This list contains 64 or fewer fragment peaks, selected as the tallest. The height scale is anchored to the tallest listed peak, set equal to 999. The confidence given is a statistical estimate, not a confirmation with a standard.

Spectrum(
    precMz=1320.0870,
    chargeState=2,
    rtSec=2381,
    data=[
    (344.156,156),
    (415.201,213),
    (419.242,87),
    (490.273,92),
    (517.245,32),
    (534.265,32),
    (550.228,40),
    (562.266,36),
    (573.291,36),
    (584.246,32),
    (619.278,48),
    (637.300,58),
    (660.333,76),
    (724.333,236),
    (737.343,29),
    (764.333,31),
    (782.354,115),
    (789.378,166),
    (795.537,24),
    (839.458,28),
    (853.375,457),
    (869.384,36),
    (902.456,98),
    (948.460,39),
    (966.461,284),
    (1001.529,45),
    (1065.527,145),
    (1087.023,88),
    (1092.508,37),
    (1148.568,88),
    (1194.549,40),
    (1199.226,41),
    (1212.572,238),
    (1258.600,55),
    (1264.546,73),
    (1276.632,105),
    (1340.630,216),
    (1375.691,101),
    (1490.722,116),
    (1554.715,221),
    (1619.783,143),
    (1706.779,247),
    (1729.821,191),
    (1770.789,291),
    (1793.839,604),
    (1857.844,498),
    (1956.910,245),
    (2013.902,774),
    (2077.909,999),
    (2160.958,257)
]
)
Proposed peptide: SQQAFGYSSEDVQM[Oxidation]VIESM[Oxidation]ASQGK, 99%
Theoretical neutral mass: 2638.1527 Da
Mass error: +2.6 ppm
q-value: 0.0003
Precursor neutral mass: 2638.159 Da
Assignments:
- 344.16: b3+
- 415.20: b4+
- 490.27: y5+
- 562.27: b5+
- 619.28: b6+
- 637.30: y6+
- 660.33: y7-CH4SO+
- 724.33: y7+
- 764.33: b7-H2O+
- 782.35: b7+
- 789.38: y8-CH4SO+
- 853.38: y8+
- 869.38: b8+
- 948.46: y9-H2O+
- 966.46: y9+
- 1001.53: y10-CH4SO+
- 1065.53: y10+
- 1148.57: y11-CH4SO+
- 1194.55: y11-H2O+
- 1212.57: y11+
- 1276.63: y12-CH4SO+
- 1340.63: y12+
- 1375.69: y13-CH4SO+
- 1490.72: y14-CH4SO+
- 1554.72: y14+
- 1770.79: y16+
- 1793.84: y17-CH4SO+
- 1857.84: y17+
- 2077.91: y19+

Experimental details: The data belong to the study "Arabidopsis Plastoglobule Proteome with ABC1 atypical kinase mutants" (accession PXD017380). In terms of species, the sample is from Arabidopsis thaliana. Experimental condition: strain: Col-0; time: 2.5 weeks growth; medium: soil, 16 hour photoperiod. Proteins were digested with trypsin. Analysis was carried out on Q Exactive.